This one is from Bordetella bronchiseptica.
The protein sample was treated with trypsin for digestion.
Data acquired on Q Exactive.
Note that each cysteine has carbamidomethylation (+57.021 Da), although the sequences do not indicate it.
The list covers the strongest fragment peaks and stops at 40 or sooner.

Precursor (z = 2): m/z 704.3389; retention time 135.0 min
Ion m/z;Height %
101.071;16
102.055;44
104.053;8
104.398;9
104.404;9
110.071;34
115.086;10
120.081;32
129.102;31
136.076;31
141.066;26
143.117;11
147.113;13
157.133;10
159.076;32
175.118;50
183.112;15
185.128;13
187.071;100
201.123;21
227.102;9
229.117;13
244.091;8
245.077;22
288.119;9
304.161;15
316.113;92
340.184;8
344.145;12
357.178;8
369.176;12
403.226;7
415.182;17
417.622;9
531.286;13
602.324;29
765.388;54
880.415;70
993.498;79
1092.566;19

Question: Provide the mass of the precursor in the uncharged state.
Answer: (m/z − 1.00728) × 2 = 1406.663 Da.

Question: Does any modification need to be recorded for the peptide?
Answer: The answer is no.

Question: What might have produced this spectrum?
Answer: ADEVLDYAQVER
Posterior probability: 99%

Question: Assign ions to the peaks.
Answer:
- b2, 187.071
- b3, 316.113
- y8, 993.498
- y7, 880.415
- y6, 765.388
- y1, 175.118
- E immonium, 102.055
- a2, 159.076
- Y immonium, 136.076
- y5, 602.324
- int(DE), 245.077
- int(EV-CO), 201.123
- y9, 1092.566
- b4, 415.182
- Q immonium, 101.071
- y2, 304.161
- int(EV), 229.117
- y4, 531.286
- int(DEV), 344.145
- a3, 288.119
- int(QVE), 357.178
- y3, 403.226

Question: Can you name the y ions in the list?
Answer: y1, y2, y3, y4, y5, y6, y7, y8 and y9.

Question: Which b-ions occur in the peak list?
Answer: b2, b3 and b4.

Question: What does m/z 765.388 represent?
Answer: The ion y6 accounts for m/z 765.388: the last 6 residues (YAQVER), charge 1+.